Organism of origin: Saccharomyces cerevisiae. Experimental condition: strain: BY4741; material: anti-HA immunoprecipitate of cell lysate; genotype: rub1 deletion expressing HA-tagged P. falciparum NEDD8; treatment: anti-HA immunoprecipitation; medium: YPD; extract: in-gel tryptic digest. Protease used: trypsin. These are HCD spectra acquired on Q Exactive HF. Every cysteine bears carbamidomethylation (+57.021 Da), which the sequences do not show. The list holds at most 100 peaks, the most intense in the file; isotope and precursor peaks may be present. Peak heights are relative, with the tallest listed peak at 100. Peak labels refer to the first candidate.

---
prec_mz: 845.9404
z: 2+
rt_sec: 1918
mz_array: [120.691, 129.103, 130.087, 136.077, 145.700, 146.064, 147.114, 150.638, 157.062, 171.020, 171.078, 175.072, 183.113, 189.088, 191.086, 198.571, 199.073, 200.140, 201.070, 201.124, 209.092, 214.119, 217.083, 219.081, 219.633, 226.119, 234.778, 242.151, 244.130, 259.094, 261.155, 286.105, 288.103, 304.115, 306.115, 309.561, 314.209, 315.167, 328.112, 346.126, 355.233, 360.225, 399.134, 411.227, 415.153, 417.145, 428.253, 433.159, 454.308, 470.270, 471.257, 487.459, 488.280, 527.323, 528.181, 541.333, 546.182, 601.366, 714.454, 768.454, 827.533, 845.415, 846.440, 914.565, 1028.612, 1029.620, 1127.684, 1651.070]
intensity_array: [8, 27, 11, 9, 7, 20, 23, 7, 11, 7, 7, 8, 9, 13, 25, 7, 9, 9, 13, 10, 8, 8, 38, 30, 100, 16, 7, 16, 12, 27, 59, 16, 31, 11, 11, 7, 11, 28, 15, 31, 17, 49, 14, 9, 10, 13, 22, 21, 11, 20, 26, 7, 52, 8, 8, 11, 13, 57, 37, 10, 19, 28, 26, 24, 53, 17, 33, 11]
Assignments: 129.103 = y(1)-18 | 130.087 = y(1)-17 | 147.114 = y(1) | 157.062 = SS-18 internal | 175.072 = SS internal | 183.113 = SL-18 internal | 189.088 = SE-28 internal | 191.086 = a(2) | 199.073 = SE-18 internal | 201.070 = b(2)-18 | 201.124 = SL internal | 214.119 = VN internal | 217.083 = SE internal | 219.081 = b(2) | 242.151 = LQ internal | 244.130 = y(2)-17 | 259.094 = EE internal | 261.155 = y(2) | 286.105 = SSE-18 internal | 288.103 = b(3)-18 | 304.115 = SSE internal | 306.115 = b(3) | 314.209 = SLL internal | 315.167 = NSL internal | 328.112 = SEE-18 internal | 346.126 = SEE internal | 355.233 = LLQ internal | 360.225 = y(3) | 417.145 = b(4)-18 | 428.253 = NSLL internal | 433.159 = SSEE internal | 470.270 = y(4)-18 | 471.257 = y(4)-17 | 488.280 = y(4) | 546.182 = b(5)-18 | 601.366 = y(5) | 714.454 = y(6) | 827.533 = y(7) | 914.565 = y(8) | 1028.612 = y(9) | 1029.620 = y(9) iso1 | 1127.684 = y(10)
Top candidate: MSSEEVNSLLLQVNK
Posterior probability: 0.99
Elemental formula: C71H123N19O26S | Calculated mass: 1689.8607 Da | Bond coverage: 12 of 14 | Protein match: SCF E3 ubiquitin ligase complex F-box protein GRR1 (GRR1, P24814) | Order taken from the database: M1-S2